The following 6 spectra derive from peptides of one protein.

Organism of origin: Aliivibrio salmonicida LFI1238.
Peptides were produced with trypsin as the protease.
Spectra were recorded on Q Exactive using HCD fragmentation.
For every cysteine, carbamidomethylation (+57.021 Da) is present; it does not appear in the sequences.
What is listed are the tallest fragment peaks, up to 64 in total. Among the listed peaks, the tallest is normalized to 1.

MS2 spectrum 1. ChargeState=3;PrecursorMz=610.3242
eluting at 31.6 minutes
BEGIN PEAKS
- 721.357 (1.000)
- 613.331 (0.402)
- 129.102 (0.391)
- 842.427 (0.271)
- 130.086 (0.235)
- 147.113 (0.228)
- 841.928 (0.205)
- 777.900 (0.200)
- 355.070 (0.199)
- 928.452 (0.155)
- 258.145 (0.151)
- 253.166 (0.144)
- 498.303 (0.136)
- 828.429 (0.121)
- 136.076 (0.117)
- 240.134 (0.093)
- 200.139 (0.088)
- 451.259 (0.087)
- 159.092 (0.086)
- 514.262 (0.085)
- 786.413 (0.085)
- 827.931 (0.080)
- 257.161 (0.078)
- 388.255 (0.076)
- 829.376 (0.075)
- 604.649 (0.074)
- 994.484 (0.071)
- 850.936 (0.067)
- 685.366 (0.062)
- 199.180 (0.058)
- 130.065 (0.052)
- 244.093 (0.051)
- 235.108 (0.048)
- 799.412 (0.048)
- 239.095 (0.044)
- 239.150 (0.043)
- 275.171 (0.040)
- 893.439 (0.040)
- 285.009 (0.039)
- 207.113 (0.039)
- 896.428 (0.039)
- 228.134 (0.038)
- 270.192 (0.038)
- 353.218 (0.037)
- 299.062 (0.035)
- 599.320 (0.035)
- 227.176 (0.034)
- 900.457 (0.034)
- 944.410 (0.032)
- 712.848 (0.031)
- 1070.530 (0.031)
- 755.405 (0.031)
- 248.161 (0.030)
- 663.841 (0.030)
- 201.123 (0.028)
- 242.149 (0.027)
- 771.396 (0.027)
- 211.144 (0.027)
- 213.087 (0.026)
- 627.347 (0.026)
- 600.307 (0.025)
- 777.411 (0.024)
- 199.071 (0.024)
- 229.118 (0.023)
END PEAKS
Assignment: LRLDDWELREDIQK
Conf.: very strong, 99%
Assigned peaks:
129.102 → y1-H2O
130.086 → y1-NH3
147.113 → y1
159.092 → W immonium
201.123 → int. LD-CO
229.118 → int. LD
242.149 → int. IQ
253.166 → b2-NH3
257.161 → y2-H2O
258.145 → y2-NH3
270.192 → b2
275.171 → y2
388.255 → y3
451.259 → y7++
498.303 → b4
514.262 → int. LRED
599.320 → b9++
600.307 → y9-NH3++
604.649 → prec-NH3+++
613.331 → b5
663.841 → b10++
712.848 → b11-NH3++
721.357 → b11++
771.396 → y6-NH3
777.900 → b12++
799.412 → b6
841.928 → b13++
842.427 → b13++ 13C
900.457 → a7
928.452 → b7

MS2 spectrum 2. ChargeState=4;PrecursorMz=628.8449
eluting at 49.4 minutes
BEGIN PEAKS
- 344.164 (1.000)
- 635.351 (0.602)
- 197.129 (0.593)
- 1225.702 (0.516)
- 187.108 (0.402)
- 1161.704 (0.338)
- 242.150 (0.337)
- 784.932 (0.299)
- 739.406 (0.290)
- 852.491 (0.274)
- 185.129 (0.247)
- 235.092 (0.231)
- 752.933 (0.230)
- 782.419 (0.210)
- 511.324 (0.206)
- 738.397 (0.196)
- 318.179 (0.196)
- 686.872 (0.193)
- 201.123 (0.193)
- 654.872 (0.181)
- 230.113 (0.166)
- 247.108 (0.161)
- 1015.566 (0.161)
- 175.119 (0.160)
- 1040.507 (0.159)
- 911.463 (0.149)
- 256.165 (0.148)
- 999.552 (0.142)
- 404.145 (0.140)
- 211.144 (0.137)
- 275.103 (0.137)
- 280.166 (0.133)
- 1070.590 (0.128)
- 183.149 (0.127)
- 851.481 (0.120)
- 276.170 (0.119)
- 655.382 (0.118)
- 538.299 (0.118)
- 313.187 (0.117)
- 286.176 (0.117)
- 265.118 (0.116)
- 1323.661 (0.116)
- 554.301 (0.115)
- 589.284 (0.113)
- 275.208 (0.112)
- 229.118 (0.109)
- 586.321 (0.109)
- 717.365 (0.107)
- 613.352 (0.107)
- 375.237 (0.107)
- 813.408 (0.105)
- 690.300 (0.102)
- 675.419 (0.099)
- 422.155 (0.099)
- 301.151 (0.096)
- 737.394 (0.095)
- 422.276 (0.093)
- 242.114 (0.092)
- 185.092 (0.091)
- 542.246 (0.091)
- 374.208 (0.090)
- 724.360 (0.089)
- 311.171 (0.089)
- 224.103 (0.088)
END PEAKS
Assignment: SVVTQASSAIPVM[Oxidation]PLYIAM[Oxidation]VFKK
Conf.: very strong, 99%
Assigned peaks:
187.108 → b2
275.208 → y2
286.176 → b3
301.151 → int. TQA
344.164 → int. PVM[Oxidation]
374.208 → int. PLY
375.237 → int. VFK
422.276 → y3
554.301 → int. PVM[Oxidation]PL
586.321 → b6
613.352 → y10++
654.872 → y11-CH4SO++
675.419 → y6-CH4SO
686.872 → y11++
717.365 → int. PVM[Oxidation]PLY
752.933 → y13-CH4SO++
784.932 → y13++
813.408 → b9-H2O
999.552 → y18++
1015.566 → y8
1161.704 → y10-CH4SO
1225.702 → y10

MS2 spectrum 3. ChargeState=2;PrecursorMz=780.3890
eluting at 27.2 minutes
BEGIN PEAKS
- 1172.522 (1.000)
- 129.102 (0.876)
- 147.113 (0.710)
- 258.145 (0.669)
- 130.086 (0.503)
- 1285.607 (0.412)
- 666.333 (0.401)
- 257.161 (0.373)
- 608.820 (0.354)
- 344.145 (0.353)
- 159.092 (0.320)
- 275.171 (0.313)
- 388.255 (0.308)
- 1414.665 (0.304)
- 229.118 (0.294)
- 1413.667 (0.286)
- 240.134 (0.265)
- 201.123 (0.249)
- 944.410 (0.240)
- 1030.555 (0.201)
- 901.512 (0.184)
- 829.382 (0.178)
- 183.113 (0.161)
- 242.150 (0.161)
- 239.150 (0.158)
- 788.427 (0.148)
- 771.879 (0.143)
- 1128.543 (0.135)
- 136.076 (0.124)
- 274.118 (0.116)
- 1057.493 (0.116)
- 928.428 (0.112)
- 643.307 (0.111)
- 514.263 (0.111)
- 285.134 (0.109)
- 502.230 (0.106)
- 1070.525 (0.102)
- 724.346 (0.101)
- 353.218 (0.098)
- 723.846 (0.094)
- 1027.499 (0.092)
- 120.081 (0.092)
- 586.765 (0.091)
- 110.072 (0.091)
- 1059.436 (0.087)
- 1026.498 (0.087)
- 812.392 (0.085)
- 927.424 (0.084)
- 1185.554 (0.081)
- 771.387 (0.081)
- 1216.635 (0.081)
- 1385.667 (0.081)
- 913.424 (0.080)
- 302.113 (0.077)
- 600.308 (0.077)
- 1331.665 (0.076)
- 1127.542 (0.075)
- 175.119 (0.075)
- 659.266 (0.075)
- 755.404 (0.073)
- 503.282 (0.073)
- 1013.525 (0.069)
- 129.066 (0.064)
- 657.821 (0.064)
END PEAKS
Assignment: LDDWELREDIQK
Conf.: very strong, 99%
Assigned peaks:
129.102 → y1-H2O
130.086 → y1-NH3
147.113 → y1
159.092 → W immonium
201.123 → a2
229.118 → b2
242.150 → int. IQ
257.161 → y2-H2O
258.145 → y2-NH3
274.118 → int. DW-CO
275.171 → y2
302.113 → int. DW
344.145 → b3
388.255 → y3
503.282 → y4
514.263 → int. LRED
586.765 → b9++
600.308 → y9-NH3++
608.820 → y9++
643.307 → b10++
657.821 → y10-NH3++
659.266 → b5
666.333 → y10++
723.846 → y11++
724.346 → y11++ 13C
771.387 → prec-H2O++
771.879 → prec-NH3++
788.427 → y6
901.512 → y7
1013.525 → y8-NH3
1030.555 → y8
1057.493 → b8
1172.522 → b9
1216.635 → y9
1285.607 → b10
1331.665 → y10
1385.667 → a11
1413.667 → b11
1414.665 → b11 13C

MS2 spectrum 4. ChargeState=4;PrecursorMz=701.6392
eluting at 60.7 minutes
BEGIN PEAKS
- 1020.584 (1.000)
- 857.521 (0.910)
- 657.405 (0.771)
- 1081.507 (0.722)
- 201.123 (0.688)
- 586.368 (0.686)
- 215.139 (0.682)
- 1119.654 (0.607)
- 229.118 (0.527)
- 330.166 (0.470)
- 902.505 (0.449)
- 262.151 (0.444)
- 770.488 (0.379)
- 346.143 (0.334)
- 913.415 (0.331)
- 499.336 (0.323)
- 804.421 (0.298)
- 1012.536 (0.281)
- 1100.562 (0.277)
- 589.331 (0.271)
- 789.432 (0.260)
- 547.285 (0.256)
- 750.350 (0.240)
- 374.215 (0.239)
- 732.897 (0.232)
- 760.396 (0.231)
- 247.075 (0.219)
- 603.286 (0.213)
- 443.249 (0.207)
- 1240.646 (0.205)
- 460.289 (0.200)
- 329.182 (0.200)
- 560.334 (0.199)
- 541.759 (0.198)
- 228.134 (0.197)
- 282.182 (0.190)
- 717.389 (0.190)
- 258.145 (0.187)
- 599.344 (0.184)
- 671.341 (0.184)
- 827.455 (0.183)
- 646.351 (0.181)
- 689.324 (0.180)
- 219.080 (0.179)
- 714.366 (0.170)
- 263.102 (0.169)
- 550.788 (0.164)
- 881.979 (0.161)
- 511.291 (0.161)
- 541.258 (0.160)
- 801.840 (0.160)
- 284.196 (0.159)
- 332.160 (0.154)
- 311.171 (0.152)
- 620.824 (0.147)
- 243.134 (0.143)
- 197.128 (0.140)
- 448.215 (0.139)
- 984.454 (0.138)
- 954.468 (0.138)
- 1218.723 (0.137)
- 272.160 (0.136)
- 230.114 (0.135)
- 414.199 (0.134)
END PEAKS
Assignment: TIDLIKEDLGQIDMVVYSLASPVRK
Conf.: very strong, 99%
Assigned peaks:
197.128 → b2-H2O
201.123 → int. SL
215.139 → b2
219.080 → int. DM-CO
229.118 → int. ID
247.075 → int. DM
258.145 → int. KE
272.160 → int. SLA
330.166 → b3
346.143 → int. DMV
414.199 → int. DLGQ
443.249 → b4
499.336 → y4
560.334 → y10++
586.368 → y5
657.405 → y6
732.897 → y13++
770.488 → y7
857.521 → y8
881.979 → y16++
1020.584 → y9
1119.654 → y10
1218.723 → y11
Probably mixed in: AIVAEVNEAASGALSAVVADSR (3+, m/z 700.71): y2 262.151, b3 284.196, y4 448.215, y5 547.285, y6 646.351, y7 717.389, y8 804.421

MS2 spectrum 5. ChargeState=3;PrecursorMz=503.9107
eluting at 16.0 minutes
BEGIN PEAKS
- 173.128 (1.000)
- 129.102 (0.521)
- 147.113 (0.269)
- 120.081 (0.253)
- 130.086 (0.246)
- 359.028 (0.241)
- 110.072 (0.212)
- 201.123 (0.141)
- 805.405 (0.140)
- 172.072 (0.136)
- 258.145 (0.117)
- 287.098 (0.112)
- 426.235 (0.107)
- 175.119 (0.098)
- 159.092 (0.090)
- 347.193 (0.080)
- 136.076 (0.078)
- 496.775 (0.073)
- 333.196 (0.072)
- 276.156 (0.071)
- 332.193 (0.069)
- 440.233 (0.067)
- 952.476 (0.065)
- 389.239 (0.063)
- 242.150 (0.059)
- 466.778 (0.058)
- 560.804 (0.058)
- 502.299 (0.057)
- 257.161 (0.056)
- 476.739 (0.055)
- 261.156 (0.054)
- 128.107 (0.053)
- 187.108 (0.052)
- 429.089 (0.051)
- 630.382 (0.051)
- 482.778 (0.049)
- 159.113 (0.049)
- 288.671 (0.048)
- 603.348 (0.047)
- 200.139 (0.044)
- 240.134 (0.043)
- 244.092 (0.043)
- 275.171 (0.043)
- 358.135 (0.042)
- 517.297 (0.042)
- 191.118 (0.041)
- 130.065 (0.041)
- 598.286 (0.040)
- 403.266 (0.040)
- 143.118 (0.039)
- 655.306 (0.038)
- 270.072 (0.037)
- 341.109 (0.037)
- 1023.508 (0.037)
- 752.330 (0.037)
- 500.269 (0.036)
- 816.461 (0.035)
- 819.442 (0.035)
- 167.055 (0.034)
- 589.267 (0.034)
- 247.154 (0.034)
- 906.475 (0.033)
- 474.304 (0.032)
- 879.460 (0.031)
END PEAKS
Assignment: SLNGDAFSDEAKQK
Conf.: very strong, 99%
Assigned peaks:
120.081 → F immonium
129.102 → y1-H2O
130.086 → y1-NH3
147.113 → y1
172.072 → int. NG
173.128 → a2
201.123 → b2
244.092 → int. GDA
257.161 → y2-H2O
258.145 → y2-NH3
275.171 → y2
287.098 → int. NGD
358.135 → int. NGDA
403.266 → y3
474.304 → y4
476.739 → y8++
598.286 → y11++
603.348 → y5
655.306 → y12++
805.405 → y7
952.476 → y8
1023.508 → y9
Probably mixed in: AKRHEAWIQLEK (3+, m/z 503.62): b2 200.139, y2 276.156, y3 389.239, y4 517.297, y5 630.382, y6 816.461, b7 879.460

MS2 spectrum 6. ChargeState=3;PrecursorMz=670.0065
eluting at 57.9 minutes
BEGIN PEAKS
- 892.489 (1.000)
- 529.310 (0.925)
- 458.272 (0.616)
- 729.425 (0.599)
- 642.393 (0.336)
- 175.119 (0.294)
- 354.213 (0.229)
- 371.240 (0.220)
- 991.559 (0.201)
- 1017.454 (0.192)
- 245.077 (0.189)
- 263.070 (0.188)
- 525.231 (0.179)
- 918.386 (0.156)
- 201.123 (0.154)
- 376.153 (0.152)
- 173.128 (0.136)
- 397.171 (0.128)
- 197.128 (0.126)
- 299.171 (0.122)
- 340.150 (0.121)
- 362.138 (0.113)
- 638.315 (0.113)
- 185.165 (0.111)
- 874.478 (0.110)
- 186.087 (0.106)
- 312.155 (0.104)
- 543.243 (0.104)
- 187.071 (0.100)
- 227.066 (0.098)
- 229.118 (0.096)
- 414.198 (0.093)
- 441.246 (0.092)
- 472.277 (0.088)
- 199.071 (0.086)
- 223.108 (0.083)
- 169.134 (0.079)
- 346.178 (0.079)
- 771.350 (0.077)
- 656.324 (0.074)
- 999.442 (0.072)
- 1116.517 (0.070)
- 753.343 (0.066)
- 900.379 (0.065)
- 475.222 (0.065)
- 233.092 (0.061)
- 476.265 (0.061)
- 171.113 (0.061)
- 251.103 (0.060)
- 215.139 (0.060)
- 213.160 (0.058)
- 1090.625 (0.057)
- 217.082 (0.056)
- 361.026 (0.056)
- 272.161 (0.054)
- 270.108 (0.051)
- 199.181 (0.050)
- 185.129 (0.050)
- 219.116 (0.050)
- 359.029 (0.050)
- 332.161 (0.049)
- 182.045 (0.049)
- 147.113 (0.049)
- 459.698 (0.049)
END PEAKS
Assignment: EDLGQIDM[Oxidation]VVYSLASPVR
Conf.: very strong, 99%
Assigned peaks:
169.134 → int. PV-CO
171.113 → int. LG
173.128 → int. SL-CO
175.119 → y1
185.129 → int. LA
186.087 → int. GQ
197.128 → int. PV
201.123 → int. SL
217.082 → a2
223.108 → int. YS-CO
227.066 → b2-H2O
229.118 → int. DL
233.092 → int. YS-H2O
245.077 → b2
251.103 → int. YS
263.070 → int. DM[Oxidation]
272.161 → int. SLA
299.171 → int. LGQ
340.150 → b3-H2O
346.178 → int. M[Oxidation]VV
354.213 → y3-NH3
362.138 → int. DM[Oxidation]V
371.240 → y3
376.153 → int. IDM[Oxidation]
397.171 → b4-H2O
414.198 → int. DLGQ
441.246 → y4-NH3
458.272 → y4
475.222 → int. IDM[Oxidation]V
525.231 → b5-H2O
529.310 → y5
543.243 → b5
638.315 → b6-H2O
642.393 → y6
656.324 → b6
729.425 → y7
753.343 → b7-H2O
771.350 → b7
874.478 → y8-H2O
892.489 → y8
900.379 → b8-H2O
918.386 → b8
991.559 → y9
999.442 → b9-H2O
1017.454 → b9
1090.625 → y10
1116.517 → b10

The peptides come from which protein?
Enoyl-[acyl-carrier-protein] reductase [NADH] (fabV, B6EHQ2).

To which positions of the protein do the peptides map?
SLNGDAFSDEAKQK (107-120), TIDLIKEDLGQIDMVVYSLASPVRK (121-145), EDLGQIDMVVYSLASPVR (127-144), SVVTQASSAIPVMPLYIAMVFKK (272-294), LRLDDWELREDIQK (332-345), LDDWELREDIQK (334-345).

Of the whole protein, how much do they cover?
They cover 19% of the protein, 76 of its 400 residues.